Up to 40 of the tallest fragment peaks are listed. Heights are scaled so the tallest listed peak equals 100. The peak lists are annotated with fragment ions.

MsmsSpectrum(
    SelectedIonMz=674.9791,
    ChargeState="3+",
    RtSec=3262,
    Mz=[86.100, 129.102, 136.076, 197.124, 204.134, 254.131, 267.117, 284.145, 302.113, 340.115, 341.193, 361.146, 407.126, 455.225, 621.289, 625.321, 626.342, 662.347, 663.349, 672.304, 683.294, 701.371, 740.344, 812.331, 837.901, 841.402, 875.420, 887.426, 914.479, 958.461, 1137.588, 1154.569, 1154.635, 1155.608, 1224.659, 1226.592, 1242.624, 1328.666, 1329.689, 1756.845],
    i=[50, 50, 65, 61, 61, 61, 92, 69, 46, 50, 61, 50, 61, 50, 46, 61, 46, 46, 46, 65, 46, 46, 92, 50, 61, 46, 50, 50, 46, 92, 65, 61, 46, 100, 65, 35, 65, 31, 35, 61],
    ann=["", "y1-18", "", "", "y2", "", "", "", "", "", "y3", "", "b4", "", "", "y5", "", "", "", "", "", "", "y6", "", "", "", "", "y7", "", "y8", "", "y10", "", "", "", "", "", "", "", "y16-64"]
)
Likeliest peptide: DSM(+15.99)GDFLSPVAFDFHHGK, 90%
Formula: C91H127N23O28S
Precursor mass error: +10.5 ppm
Intensity explained: 29%
Bond coverage: 8 of 17
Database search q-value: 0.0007
Protein's organism: Helicobacter pylori
Observed mass: 2021.915 Da

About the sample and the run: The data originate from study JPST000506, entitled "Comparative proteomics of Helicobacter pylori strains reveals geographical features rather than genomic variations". The sample: organism: Helicobacter pylori. Enzyme: trypsin.